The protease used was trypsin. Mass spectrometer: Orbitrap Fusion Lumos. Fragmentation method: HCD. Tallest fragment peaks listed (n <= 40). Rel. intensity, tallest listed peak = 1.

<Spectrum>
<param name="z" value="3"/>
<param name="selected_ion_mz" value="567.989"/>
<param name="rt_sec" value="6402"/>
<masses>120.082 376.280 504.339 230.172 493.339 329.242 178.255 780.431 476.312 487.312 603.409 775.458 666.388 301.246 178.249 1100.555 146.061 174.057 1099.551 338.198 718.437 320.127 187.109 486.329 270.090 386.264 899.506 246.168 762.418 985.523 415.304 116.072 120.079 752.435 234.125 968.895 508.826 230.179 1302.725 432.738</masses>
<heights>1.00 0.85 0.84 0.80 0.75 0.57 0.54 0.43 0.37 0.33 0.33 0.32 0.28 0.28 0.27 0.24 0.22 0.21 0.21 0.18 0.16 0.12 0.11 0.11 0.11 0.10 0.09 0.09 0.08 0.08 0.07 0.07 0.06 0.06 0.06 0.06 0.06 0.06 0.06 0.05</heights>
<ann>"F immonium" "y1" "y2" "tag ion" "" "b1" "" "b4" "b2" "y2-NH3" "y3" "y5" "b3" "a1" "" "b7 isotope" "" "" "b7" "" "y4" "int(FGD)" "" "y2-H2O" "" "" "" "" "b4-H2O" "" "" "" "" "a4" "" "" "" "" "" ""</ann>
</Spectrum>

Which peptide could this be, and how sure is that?
[TMT6plex]-VFW[Trp->Kynurenin]NFGDVQK[TMT6plex] - fairly confident

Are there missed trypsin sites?
Count: 0.

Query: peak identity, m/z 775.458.
The peak at m/z 775.458 is the ion y5, which here means the last 5 residues (GDVQK), charge 1+.